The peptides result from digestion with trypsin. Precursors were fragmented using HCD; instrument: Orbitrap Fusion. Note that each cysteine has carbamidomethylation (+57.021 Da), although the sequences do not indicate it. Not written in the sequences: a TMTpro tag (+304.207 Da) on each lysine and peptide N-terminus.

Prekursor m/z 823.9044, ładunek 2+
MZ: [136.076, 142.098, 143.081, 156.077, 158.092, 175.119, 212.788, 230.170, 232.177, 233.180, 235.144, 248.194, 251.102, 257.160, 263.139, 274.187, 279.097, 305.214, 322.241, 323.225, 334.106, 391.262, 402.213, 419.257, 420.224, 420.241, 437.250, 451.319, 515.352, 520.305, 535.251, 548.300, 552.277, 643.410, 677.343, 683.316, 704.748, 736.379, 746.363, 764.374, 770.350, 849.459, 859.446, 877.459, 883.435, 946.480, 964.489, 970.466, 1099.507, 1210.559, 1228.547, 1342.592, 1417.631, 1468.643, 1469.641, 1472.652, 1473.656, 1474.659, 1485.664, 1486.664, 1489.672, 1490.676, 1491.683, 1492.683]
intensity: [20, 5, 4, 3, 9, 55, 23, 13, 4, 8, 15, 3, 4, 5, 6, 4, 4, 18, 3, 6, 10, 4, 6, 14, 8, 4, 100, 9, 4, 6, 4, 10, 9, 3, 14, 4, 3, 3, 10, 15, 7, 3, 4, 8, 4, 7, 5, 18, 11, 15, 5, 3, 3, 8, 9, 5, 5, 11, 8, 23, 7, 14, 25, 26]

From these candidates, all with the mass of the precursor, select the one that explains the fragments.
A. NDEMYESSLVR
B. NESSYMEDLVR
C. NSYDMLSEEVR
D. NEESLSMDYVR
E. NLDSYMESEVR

Answer: D, NEESLSMDYVR. The matched b and y ions number 4 for A, 6 for B, 4 for C, 17 for D and 4 for E.

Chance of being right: 0.99
Identified fragments:
mz,ion
136.076,Imm-Y
158.092,y1-NH3
175.119,y1
235.144,internal YV-CO
251.102,internal DY-CO
257.160,y2-NH3
263.139,internal YV
274.187,y2
279.097,internal DY
305.214,tag ion
334.106,internal SMD
391.262,a1
419.257,b1
420.224,y3-NH3
437.250,y3
520.305,a2
535.251,y4-NH3
548.300,b2
552.277,y4
677.343,b3
683.316,y5
736.379,a4
746.363,b4-H2O
764.374,b4
770.350,y6
849.459,a5
859.446,b5-H2O
877.459,b5
883.435,y7
946.480,b6-H2O
964.489,b6
970.466,y8
1099.507,y9
1210.559,b8
1228.547,y10